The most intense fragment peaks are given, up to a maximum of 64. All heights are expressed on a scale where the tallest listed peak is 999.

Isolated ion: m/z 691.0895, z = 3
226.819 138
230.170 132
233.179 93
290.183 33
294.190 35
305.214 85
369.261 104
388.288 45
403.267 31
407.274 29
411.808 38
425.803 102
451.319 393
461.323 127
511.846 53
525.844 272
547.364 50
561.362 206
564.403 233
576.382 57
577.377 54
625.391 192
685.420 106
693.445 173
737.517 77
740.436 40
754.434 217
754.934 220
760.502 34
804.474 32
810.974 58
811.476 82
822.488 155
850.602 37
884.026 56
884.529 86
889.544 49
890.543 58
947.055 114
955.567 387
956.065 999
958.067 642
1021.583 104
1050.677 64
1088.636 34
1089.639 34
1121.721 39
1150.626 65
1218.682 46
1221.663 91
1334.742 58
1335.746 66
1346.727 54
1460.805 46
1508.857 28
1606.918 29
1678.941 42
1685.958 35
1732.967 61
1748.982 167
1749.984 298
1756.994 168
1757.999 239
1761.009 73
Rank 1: (+304.21)-K(+304.21)LAEAQEELK(+304.21) [0.99]
Chemical formula: C74[13C]21H162N16[15N]6O27 | Matched intensity: 42% | Cleavages seen: 9 of 9 | Observed mass: 2070.247 Da | Residues the ladder does not order: none
Annotated peaks: 305.214 = tag ion, 369.261 = b1++, 425.803 = b2++, 451.319 = y1, 461.323 = b3++, 525.844 = b4++, 561.362 = b5++, 564.403 = y2, 625.391 = b6++, 685.420 = p-NH3+++, 693.445 = y3, 737.517 = b1, 754.434 = b8++, 754.934 = b8++ 13C, 804.474 = y4-H2O, 810.974 = b9++, 811.476 = b9++ 13C, 822.488 = y4, 850.602 = b2, 1021.583 = y6, 1050.677 = b4, 1121.721 = b5, 1150.626 = y7, 1221.663 = y8, 1334.742 = y9, 1335.746 = y9 13C

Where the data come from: Proteolysis: trypsin. Note that the instrument was Orbitrap Fusion Lumos.